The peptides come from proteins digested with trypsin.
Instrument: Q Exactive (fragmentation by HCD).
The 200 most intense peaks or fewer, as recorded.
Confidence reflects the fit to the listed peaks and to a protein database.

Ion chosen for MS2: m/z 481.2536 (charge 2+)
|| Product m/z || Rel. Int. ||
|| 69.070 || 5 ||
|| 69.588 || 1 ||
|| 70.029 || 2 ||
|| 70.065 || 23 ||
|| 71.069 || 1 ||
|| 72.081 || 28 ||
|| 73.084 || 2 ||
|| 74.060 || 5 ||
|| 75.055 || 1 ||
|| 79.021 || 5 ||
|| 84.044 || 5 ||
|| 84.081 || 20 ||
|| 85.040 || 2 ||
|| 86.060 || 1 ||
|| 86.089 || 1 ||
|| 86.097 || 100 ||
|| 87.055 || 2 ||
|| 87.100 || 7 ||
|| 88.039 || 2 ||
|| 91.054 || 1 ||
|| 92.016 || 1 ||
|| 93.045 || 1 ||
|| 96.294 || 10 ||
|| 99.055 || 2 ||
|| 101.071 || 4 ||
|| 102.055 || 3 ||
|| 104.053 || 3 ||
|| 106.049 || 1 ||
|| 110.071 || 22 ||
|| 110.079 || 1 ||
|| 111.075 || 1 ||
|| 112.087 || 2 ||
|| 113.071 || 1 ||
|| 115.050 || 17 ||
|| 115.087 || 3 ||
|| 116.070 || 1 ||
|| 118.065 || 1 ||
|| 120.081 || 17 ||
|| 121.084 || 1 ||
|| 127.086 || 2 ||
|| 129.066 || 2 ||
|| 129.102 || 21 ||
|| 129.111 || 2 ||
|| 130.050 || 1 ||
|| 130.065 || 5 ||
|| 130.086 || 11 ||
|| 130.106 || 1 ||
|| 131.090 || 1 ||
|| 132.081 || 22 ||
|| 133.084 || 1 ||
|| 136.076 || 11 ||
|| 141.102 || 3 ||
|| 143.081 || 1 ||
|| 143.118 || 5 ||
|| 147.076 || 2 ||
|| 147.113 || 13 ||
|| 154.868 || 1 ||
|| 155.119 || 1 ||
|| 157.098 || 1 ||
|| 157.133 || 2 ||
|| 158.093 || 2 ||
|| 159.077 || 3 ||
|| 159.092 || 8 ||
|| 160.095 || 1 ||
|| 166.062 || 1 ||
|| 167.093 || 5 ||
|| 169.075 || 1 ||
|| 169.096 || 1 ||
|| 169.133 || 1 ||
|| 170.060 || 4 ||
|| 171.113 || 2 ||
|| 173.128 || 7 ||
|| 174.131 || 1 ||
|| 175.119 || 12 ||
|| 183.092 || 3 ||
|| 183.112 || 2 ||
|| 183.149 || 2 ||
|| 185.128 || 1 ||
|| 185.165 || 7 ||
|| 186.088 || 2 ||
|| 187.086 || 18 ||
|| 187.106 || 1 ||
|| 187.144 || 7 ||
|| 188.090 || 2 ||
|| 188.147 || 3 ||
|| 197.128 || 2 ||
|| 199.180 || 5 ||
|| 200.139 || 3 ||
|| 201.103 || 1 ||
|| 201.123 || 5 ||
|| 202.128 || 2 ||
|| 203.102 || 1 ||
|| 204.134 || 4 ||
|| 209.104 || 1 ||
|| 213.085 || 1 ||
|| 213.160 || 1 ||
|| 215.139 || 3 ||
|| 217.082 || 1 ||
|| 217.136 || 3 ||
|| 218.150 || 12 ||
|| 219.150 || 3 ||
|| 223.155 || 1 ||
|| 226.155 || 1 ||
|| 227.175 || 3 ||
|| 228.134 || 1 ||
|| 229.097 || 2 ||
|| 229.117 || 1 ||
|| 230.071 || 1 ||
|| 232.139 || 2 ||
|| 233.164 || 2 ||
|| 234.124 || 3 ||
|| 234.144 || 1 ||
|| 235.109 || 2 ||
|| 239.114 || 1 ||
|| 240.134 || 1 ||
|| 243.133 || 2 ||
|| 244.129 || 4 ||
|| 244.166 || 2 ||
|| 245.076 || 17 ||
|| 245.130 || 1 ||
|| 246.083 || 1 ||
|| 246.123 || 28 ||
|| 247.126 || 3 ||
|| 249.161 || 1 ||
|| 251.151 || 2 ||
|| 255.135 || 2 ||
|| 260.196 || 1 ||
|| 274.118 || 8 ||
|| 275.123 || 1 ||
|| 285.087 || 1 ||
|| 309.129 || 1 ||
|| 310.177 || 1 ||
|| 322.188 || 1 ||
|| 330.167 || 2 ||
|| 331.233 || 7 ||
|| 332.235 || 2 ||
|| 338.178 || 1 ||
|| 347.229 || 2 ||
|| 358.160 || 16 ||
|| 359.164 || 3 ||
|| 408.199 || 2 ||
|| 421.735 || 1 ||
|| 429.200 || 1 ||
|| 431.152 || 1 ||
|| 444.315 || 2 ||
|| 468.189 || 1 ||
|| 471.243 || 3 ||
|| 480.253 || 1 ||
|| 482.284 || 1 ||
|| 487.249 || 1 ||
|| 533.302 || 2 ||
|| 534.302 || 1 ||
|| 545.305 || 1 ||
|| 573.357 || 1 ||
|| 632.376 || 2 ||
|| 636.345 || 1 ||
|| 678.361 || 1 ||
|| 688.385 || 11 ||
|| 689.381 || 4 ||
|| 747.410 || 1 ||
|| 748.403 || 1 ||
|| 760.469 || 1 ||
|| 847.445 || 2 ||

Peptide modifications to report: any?
No modification to report.

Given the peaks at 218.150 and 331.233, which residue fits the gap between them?
The gap amounts to 113.083; the matching residue is leucine or isoleucine (L/I) at residue mass 113.084.

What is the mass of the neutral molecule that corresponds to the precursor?
First m/z − 1.00728, then × 2: 960.493 Da.

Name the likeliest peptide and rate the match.
1) SWDEIIAK (0.99)

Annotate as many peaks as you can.
84.04 (Imm-E-H2O) | 84.08 (Imm-K-NH3) | 86.10 (Imm-L/I) | 87.10 (Imm-L/I isotope) | 88.04 (Imm-D) | 102.06 (Imm-E) | 129.10 (y1-H2O) | 130.09 (y1-NH3) | 131.09 (y1-NH3 isotope) | 147.11 (y1) | 159.09 (Imm-W) | 160.10 (Imm-W isotope) | 200.14 (y2-H2O) | 201.12 (y2-NH3) | 202.13 (y2-NH3 isotope) | 218.15 (y2) | 246.12 (a2) | 247.13 (a2 isotope) | 274.12 (b2) | 275.12 (b2 isotope) | 331.23 (y3) | 332.24 (y3 isotope) | 358.16 (internal DEI) | 359.16 (internal DEI isotope) | 431.15 (internal WDE) | 444.32 (y4) | 471.24 (internal DEII) | 573.36 (y5) | 688.39 (y6)

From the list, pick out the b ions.
b2.

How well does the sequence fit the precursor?
By calculation the m/z is 481.2531, which means an error of +1.0 ppm.

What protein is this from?
Cytochrome c peroxidase Ccp (ccp, P37197), residues 275 to 282.

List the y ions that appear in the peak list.
y1, y2, y3, y4, y5 and y6.